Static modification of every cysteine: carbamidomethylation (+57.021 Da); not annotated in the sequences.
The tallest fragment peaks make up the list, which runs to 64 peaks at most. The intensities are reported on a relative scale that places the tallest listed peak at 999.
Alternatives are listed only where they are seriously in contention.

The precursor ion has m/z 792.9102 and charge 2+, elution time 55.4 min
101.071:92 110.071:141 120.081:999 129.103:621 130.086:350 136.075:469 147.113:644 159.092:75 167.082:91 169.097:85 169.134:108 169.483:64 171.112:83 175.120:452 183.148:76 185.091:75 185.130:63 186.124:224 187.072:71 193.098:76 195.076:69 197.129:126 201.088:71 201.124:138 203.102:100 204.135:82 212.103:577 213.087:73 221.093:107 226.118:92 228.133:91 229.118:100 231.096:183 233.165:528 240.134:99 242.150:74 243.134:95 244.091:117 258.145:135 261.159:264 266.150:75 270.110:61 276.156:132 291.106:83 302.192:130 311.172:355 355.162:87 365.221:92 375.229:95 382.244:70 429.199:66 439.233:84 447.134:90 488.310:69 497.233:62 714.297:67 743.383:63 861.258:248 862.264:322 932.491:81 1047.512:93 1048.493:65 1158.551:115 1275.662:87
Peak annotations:
ion	m/z
y1	147.113
y2	276.156
y3	375.229
y4	488.310
y8	932.491
y9	1047.512
y13^2	743.383
b2	197.129
b3	311.172
y1-H2O	129.103
y1-NH3	130.086
y2-H2O	258.145
y10-NH3	1158.551
a2	169.134
int PNVQ	439.233
int DTDD	447.134
immonium Q	101.071
Ranked matches: {"VPNVQDTDDLLVEK": "almost certain, 99%"}
PTMs: none
Theoretical neutral mass: 1583.8043 Da
Mass error: +1.0 ppm
Share of listed intensity explained: 30%
Cleavages seen: 9 of 13
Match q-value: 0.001
Precursor neutral mass: 1583.806 Da

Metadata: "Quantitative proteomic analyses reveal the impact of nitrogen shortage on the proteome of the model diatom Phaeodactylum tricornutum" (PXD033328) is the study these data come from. The sample material stems from Phaeodactylum tricornutum. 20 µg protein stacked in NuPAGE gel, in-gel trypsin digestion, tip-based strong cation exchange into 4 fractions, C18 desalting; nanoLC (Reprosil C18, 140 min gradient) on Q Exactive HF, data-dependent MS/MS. enzyme=trypsin. Fragmentation was carried out by HCD, with Q Exactive HF as the instrument.